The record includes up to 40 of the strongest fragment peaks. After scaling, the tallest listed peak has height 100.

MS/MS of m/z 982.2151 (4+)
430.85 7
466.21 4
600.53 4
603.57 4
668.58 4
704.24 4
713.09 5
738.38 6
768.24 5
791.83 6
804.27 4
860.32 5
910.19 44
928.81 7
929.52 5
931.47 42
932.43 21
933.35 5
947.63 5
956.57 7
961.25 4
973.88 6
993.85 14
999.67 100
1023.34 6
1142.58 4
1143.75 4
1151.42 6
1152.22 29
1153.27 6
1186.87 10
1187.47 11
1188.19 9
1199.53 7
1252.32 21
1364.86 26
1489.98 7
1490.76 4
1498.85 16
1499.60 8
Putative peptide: [TMT6plex]-ILFQEAPNGPGAEAPEEEELTPC[Carbamidomethyl]SQEAEPYTHR (90%)
PTMs: a TMT 6/10/11-plex tag on the N-terminus and carbamidomethylation on C23 | Elemental formula: C167[13C]4H258N43[15N]O60S | Error: -0.1 ppm | Intensity explained: 32% | Bonds covered: 8 of 32 | From protein: Serine/threonine-protein kinase TAO2 (Taok2, Q6ZQ29) | Taxon: Mus musculus | Observed mass: 3924.831 Da
Identified fragments: 603.57 is b3+, 768.24 is y19+++, 791.83 is y20+++, 860.32 is b5+, 910.19 is y24+++, 928.81 is y25+++, 931.47 is b6+, 932.43 is b6+ 13C, 973.88 is y16++, 1151.42 is y19++, 1187.47 is y20++

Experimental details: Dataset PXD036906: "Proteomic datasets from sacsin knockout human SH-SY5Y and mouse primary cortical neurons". The sample comes from Mus musculus. Digest: trypsin. Precursors were fragmented using CID. MS2 resolution: low (0.5 m/z tolerance).